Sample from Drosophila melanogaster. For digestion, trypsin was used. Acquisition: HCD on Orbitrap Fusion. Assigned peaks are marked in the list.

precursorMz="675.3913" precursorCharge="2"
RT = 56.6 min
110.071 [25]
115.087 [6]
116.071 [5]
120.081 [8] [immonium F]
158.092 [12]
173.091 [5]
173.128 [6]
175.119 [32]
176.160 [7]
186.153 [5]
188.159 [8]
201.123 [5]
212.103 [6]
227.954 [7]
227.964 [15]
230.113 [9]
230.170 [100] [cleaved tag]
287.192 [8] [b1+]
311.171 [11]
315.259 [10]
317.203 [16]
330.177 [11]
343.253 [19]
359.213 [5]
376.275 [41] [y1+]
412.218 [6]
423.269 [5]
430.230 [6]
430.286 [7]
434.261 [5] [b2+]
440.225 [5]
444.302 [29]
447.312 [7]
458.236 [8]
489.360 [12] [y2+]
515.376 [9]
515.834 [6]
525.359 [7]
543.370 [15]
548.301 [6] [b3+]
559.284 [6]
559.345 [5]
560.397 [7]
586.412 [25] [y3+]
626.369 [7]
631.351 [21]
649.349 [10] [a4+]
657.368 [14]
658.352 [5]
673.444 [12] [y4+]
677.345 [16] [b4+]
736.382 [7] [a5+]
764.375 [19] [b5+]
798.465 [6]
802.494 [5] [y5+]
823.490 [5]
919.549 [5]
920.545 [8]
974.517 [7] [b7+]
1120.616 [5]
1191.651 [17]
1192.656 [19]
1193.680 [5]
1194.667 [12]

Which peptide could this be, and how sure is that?
(tmt)-GFNESPLK(tmt)
Estimated confidence: 0.90

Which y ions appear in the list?
y1, y2, y3, y4 and y5.

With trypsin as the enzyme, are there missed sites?
It has none.

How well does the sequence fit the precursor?
Against the calculated m/z of 675.3951, the error is -5.6 ppm.